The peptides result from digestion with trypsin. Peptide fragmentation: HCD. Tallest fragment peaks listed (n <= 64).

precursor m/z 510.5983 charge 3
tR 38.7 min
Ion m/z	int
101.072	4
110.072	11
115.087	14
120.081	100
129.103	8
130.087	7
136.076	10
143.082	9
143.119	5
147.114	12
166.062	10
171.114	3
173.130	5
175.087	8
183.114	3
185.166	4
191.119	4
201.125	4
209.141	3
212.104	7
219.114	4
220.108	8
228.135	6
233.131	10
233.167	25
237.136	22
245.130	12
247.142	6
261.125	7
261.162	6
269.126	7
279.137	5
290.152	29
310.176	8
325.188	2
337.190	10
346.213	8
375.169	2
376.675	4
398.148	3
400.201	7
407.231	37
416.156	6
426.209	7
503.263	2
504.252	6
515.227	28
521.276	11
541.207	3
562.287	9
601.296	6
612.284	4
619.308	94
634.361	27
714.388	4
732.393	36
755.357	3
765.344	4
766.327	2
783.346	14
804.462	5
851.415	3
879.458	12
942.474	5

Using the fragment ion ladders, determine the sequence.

Precursor m/z = 510.5983, charge = 3+, neutral mass = 1528.773 Da.

y series, C-terminal end first, starting from the mass of water plus a proton (19.018):
y1 147.114: +128.096 = K
y2 310.176: +163.062 = Y
y3 407.231: +97.055 = P
y4 521.276: +114.045 = N
y5 634.361: +113.085 = L/I
y7 804.462: +170.101 = perhaps A + V, or G + L/I (order unknown)
The whole peptide (MH+) lies 725.32 above the last y ion, matching an open gap

b series (read from the N-terminus; start 1.007, a proton):
b2 237.136: +236.129 = perhaps H + V (order unknown)
b3 400.201: +163.065 = Y
b4 515.227: +115.026 = D
b5 612.284: +97.057 = P
b7 783.346: +171.062 = perhaps G + N (order unknown)

Given the precursor mass, the b ion at 612.284 and the y ion at 804.462 break bonds that are 114.04 apart: N
Given the precursor mass, the b ion at 783.346 and the y ion at 804.462 break bonds that are 57.02 apart: G
Given the precursor mass, the b ion at 783.346 and the y ion at 634.361 break bonds that are 113.08 apart: L/I

So far the sequence reads [236.129 Da]YDPNGLLNPYK, with masses in place of the unread parts. Read L as L or I.

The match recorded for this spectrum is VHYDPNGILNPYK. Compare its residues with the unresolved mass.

- VH: calculated 236.127, observed 236.129
The whole peptide comes to 1528.767 Da, against 1528.773 measured.

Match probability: 99%
Peak identities: imm H (110.07) | y1-H2O (129.10) | y1-NH3 (130.09) | imm Y (136.08) | y1 (147.11) | a2 (209.14) | b2 (237.14) | internal-PNG (269.13) | y2 (310.18) | internal-LNP (325.19) | internal-NPY (375.17) | b3 (400.20) | y3 (407.23) | internal-HYD (416.16) | y4-H2O (503.26) | y4-NH3 (504.25) | b4 (515.23) | y4 (521.28) | b10++ (562.29) | b5 (612.28) | y5 (634.36) | b7-H2O (765.34) | b7-NH3 (766.33) | b7 (783.35) | y7 (804.46)